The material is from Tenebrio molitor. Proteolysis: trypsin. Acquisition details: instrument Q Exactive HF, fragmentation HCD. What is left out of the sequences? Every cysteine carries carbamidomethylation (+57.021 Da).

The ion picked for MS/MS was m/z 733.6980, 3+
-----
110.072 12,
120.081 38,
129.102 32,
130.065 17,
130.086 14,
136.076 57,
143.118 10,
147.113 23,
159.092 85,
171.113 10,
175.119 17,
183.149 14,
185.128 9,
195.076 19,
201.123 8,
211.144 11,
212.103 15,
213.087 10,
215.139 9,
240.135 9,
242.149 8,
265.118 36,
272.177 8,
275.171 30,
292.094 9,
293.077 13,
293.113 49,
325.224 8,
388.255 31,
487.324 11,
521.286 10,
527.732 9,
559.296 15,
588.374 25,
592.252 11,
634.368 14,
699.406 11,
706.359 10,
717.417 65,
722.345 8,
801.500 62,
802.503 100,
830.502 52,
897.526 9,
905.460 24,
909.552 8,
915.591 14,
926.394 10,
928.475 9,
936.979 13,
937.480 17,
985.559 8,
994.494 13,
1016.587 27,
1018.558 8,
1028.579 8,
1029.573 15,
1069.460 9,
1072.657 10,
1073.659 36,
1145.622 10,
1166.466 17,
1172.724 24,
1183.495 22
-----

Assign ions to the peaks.
147.113 y1
275.171 y3
388.255 y4
487.324 y5
588.374 y6
717.417 y7
830.502 y8
1016.587 y9
1145.622 y10
936.979 y16²⁺
994.494 y17²⁺
212.103 b2
926.394 b8
527.732 b9²⁺
1183.495 b10
592.252 b10²⁺
129.102 y1-H2O
130.086 y1-NH3
201.123 y2-NH3
699.406 y7-H2O
928.475 y16-NH3²⁺
195.076 b2-NH3
1166.466 b10-NH3
242.149 internal LGA
159.092 immonium W
937.480 y16²⁺ 13C

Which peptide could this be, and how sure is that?
#1 NPDQDREAQEWIETVLGAK | high, 99%

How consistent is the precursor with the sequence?
A theoretical m/z of 733.6941 puts the error at +5.4 ppm.

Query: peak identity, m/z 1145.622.
That peak, m/z 1145.622, is y10: the last 10 residues (EWIETVLGAK), charge 1+.

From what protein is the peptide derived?
Calponin-homology (CH) domain-containing protein (GEV33_013772, A0A8J6L2B6), residues 16 to 34.

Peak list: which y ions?
y1, y3, y4, y5, y6, y7, y8, y9, y10, y16 and y17.